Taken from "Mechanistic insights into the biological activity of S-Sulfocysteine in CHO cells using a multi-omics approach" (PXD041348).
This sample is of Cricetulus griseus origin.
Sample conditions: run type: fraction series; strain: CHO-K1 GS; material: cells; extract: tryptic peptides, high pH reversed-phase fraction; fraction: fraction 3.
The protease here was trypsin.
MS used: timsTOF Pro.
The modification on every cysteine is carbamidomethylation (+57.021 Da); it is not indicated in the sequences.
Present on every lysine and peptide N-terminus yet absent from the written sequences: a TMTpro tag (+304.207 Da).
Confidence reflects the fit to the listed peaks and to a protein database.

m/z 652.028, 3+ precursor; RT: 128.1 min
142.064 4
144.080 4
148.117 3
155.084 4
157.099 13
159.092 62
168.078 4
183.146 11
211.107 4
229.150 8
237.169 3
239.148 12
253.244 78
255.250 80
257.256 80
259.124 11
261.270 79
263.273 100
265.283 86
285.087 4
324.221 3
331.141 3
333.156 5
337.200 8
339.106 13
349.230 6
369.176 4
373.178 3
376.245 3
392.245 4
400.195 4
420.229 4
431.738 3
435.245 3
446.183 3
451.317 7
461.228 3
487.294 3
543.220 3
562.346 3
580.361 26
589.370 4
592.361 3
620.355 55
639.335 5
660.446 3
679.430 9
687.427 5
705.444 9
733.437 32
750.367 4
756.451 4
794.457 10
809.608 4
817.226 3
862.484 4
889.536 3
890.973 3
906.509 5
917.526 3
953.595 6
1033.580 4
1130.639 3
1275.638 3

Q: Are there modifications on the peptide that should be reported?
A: Modifications to report: none.

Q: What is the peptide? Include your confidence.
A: SIDIPSGWDVEK
Estimated probability: 0.99
Could also be: -

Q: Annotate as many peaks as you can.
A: immonium W (159.092), b3+ (620.355), b4+ (733.437), y2+ (580.361), y4+ (794.457), a4+ (705.444), y3+ (679.430), y1+ (451.317), b1+ (392.245), b6+ (917.526), internal SGW (331.141), a3+ (592.361), internal PSGWD (543.220), y2-H2O+ (562.346), b9+ (1275.638)

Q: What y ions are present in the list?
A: y1, y2, y3 and y4.

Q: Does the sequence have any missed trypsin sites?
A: It has none.